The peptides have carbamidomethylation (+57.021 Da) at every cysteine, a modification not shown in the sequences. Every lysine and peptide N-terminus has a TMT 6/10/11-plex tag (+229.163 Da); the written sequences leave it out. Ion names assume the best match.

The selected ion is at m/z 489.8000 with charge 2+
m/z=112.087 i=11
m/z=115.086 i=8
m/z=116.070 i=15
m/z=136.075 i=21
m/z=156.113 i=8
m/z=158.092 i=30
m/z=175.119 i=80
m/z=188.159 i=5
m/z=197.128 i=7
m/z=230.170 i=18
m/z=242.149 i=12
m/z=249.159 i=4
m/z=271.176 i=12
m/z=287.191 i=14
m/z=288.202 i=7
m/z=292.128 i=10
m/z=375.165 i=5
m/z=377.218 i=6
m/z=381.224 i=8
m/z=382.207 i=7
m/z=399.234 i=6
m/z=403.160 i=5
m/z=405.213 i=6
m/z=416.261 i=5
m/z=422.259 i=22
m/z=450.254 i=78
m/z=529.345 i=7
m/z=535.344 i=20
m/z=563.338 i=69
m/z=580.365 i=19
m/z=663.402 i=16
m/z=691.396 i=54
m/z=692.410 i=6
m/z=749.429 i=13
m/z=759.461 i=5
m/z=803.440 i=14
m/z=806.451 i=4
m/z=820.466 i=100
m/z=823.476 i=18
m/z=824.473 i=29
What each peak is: 175.119 y1; 288.202 y2; 416.261 y4; 529.345 y5; 692.410 y6; 287.191 b1; 450.254 b2; 563.338 b3; 691.396 b5; 158.092 y1-NH3; 271.176 y2-NH3; 399.234 y4-NH3; 422.259 a2; 535.344 a3; 663.402 a5; 242.149 int. LGA; 405.213 int. YLGA; 112.087 imm. R-NH3; 136.075 imm. Y; 230.170 tag ion
Possible identities: {"GYLGAIR": "very likely, 95%"}
Mods: only the fixed ones | Chemical formula: C42[13C]4H76N11[15N]O11 | Monoisotopic mass: 977.5861 Da | Explained intensity: 63% | Cleavages seen: 5 of 6 | Cleavage: one end was not made by the enzyme | Stretches of unproven order: G4-A5

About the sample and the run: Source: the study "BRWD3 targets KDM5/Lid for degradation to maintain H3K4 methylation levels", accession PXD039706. Sample source (organism): Drosophila melanogaster. The enzyme used for digestion was trypsin. Fragment spectra were generated by HCD and measured on Orbitrap Fusion.